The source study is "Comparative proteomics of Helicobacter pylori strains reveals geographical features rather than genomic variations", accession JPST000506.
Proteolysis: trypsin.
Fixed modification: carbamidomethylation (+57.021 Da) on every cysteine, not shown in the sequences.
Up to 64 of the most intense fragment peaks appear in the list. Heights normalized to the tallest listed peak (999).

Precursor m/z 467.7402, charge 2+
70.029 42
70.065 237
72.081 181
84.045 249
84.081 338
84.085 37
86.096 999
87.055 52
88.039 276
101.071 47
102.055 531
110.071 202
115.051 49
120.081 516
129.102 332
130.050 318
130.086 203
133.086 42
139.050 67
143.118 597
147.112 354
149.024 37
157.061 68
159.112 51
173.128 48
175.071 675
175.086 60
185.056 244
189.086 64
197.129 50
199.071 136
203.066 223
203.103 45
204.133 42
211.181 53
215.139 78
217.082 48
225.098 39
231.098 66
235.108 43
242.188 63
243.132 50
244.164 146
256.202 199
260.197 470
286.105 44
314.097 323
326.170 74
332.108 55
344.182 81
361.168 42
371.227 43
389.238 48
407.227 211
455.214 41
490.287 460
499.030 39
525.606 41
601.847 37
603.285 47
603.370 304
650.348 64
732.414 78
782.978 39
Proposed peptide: DSEITELK, probability 99%
PTMs: none; Formula: C39H67N9O17; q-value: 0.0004; Measured neutral mass: 933.466 Da
Peaks accounted for: 147.112 [y1], 260.197 [y2], 389.238 [y3], 490.287 [y4], 603.370 [y5], 732.414 [y6], 203.066 [b2], 332.108 [b3], 129.102 [y1-H2O], 130.086 [y1-NH3], 242.188 [y2-H2O], 371.227 [y3-H2O], 185.056 [b2-H2O], 314.097 [b3-H2O], 88.039 [a1], 175.071 [a2], 189.086 [int. SE-CO], 197.129 [int. IT-H2O], 199.071 [int. SE-H2O], 203.103 [int. TE-CO], 215.139 [int. IT], 217.082 [int. SE], 231.098 [int. TE], 243.132 [int. EI], 326.170 [int. EIT-H2O], 344.182 [int. EIT], 84.045 [immonium E-H2O], 84.081 [immonium K-NH3], 86.096 [immonium L/I], 102.055 [immonium E]